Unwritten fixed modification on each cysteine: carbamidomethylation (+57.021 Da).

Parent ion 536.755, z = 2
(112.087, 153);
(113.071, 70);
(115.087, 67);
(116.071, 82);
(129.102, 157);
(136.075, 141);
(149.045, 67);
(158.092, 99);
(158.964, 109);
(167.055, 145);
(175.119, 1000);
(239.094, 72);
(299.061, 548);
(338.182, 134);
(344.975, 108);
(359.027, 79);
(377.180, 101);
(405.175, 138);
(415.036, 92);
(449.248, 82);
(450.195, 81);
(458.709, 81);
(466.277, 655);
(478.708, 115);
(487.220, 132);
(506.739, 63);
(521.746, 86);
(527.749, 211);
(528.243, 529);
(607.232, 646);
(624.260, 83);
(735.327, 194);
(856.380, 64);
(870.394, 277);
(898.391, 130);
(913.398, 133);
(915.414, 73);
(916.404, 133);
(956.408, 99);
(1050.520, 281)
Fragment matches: 112.087 is imm R-NH3; 129.102 is a2; 136.075 is imm Y; 158.092 is y1-NH3; 175.119 is y1; 338.182 is y2; 377.180 is a4; 405.175 is b4; 449.248 is y3-NH3; 450.195 is y7-NH3(2+); 458.709 is y7(2+); 466.277 is y3; 478.708 is y8-NH3(2+); 487.220 is y8(2+); 527.749 is p-H2O(2+); 528.243 is p-NH3(2+); 607.232 is b6; 735.327 is b7; 870.394 is a8; 898.391 is b8; 916.404 is y7; 956.408 is y8-NH3
Peptide: VGPESDKYR + a sodium ion in place of a proton (+21.982 Da) (site open)
Conf.: probable, 90%
Protein: Fibrinogen gamma chain (Fgg, Q8VCM7)
Position in protein: 292-300
Species: Mus musculus
Observed mass: 1071.495 Da

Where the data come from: Source species: Mus musculus. The study used heparin affinity proteomics to identify heparin-binding proteins in pancreas and plasma of normal mice and mice with caerulein-induced acute pancreatitis. This dataset covers the heparin-bound fraction of plasma from normal mice and mice with acute pancreatitis. Citrated plasma diluted, heparin affinity chromatography, 2 M NaCl eluate adsorbed on StrataClean beads, on-bead trypsin digestion, yeast enolase spike; nanoLC C18 2 h gradient, Q Exactive top10 data-dependent acquisition, Top3 label-free quantification. Experimental condition: strain: CD1; material: plasma; extract: heparin-bound fraction; health: normal pancreas. The peptides result from digestion with trypsin. Mass spectrometer: Q Exactive.